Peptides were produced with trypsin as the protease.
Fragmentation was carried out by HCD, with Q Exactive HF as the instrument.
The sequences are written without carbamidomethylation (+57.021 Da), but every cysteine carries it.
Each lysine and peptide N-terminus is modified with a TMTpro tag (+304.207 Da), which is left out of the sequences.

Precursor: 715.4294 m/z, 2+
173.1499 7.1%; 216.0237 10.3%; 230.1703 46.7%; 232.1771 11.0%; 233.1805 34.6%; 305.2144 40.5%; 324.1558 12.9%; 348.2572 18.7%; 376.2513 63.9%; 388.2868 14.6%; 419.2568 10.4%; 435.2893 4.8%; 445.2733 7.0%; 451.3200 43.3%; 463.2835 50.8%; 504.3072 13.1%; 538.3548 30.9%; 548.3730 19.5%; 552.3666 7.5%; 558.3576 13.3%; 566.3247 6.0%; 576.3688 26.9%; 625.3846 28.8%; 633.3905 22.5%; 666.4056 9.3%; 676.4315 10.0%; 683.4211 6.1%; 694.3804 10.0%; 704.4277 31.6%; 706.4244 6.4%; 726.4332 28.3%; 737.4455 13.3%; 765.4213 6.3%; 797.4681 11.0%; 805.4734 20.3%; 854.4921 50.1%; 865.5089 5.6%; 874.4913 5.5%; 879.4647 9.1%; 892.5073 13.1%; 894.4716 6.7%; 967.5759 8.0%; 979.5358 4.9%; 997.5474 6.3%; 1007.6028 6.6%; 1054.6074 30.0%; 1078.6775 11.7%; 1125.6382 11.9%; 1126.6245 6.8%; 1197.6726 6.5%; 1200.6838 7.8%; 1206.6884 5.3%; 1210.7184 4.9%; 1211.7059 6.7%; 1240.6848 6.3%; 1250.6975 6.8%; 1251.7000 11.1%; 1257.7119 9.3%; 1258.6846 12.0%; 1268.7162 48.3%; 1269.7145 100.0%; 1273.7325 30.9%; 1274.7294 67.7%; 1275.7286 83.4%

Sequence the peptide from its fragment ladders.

Precursor m/z 715.4294, charge 2+, neutral mass 1428.844 Da.

y-ion series, C-terminus onward, starting at 19.018 (water plus a proton):
y1 451.3200: +432.3022 = K(+304.21)
y2 538.3548: +87.0348 = S
y3 625.3846: +87.0298 = S
y4 726.4332: +101.0486 = T
y5 797.4681: +71.0349 = A
y6 854.4921: +57.0240 = G
y7 967.5759: +113.0838 = L/I
y8 1054.6074: +87.0315 = S
From the last y ion up to MH+: 375.24 = A with the terminal +304.21

b series, N-terminal residue first, counted from a proton (1.007):
b1 376.2513: +375.2440 = A with the terminal +304.21
b2 463.2835: +87.0322 = S
b3 576.3688: +113.0853 = L/I
b4 633.3905: +57.0217 = G
b5 704.4277: +71.0372 = A
b6 805.4734: +101.0457 = T
b7 892.5073: +87.0339 = S
b8 979.5358: +87.0285 = S
What remains between the final b ion and the whole peptide (MH+, less water)? 432.31 = K(+304.21)

The matched sequence, ASIGATSSK, has a theoretical mass of 1428.843 Da. Note that the steps do not separate L from I.

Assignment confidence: very strong, 99%
Peak labels: tag ion at 305.21 | a1 at 348.26 | b1 at 376.25 | a2 at 435.29 | b2-H2O at 445.27 | y1 at 451.32 | b2 at 463.28 | y2 at 538.35 | a3 at 548.37 | b3-H2O at 558.36 | b3 at 576.37 | y3 at 625.38 | b4 at 633.39 | a5 at 676.43 | b5 at 704.43 | prec-H2O++ at 706.42 | y4 at 726.43 | y5 at 797.47 | b6 at 805.47 | y6 at 854.49 | b7-H2O at 874.49 | b7 at 892.51 | y7 at 967.58 | b8 at 979.54 | y8 at 1054.61
Probably mixed in: NFQANTK [z=2] - y2 at 552.37 | b2 at 566.32 | b3 at 694.38 | y4 at 737.45 | b4 at 765.42 | y5 at 865.51 | b5 at 879.46